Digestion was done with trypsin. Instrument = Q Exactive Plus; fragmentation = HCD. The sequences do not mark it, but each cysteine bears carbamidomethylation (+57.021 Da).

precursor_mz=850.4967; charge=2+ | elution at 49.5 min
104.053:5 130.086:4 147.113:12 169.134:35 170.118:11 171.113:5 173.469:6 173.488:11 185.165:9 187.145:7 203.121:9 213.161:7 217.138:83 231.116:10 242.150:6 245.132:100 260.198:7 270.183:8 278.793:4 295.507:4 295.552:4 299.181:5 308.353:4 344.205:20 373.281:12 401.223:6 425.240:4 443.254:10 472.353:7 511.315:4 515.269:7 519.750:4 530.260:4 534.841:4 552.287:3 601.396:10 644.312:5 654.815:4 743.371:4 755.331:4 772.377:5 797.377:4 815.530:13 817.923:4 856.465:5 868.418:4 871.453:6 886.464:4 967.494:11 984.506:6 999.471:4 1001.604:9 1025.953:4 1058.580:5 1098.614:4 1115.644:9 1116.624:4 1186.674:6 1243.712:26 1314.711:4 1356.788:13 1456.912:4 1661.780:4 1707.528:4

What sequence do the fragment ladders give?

The neutral mass of the precursor (m/z 850.4967, 2+) is 1698.979 Da.

y series | from C-terminus | start H2O + H+ (19.018):
y1 147.113: +128.095 = K
y2 260.198: +113.085 = L/I
y3 373.281: +113.083 = L/I
y4 472.353: +99.072 = V
y5 601.396: +129.043 = E
y ion 815.530: +214.134 = a mass that would fit L/I + T
y ion 1001.604: +186.074 = W
y ion 1115.644: +114.040 = N
y ion 1186.674: +71.030 = A
y ion 1243.712: +57.038 = G
y ion 1356.788: +113.076 = L/I
End of the y ladder to MH+: 343.20 = a gap, left open

b series | from N-terminus | start H+ (1.007):
b2 245.132: +244.125 = a mass that would fit F + P, or L/I + M
b3 344.205: +99.073 = V

What the steps support is [244.125 Da]VLGANW[214.134 Da]EVLLK; they leave the rest open. Any L could be I.

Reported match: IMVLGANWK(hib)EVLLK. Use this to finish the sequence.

Gap 244.125 -> IM (244.125)
Gap 214.134 -> K(hib) (214.132)
Peptide mass: 1698.974 Da (calculated).

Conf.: very likely
Fragment ions:
245.132 b2
217.138 a2
1243.712 y10
344.205 b3
815.530 y6
1356.788 y11
147.113 y1
373.281 y3
443.254 internal K(hib)EV
601.396 y5
231.116 internal MV
185.165 internal VL-CO
1115.644 y8
1001.604 y7
203.121 internal MV-CO
270.183 internal VLG
213.161 internal VL
260.198 y2
472.353 y4
1186.674 y9
401.223 internal MVLG
242.150 internal LGA
171.113 internal LG
104.053 imm M
1098.614 y8-NH3
530.260 internal WK(hib)E
425.240 internal K(hib)EV-H2O
130.086 y1-NH3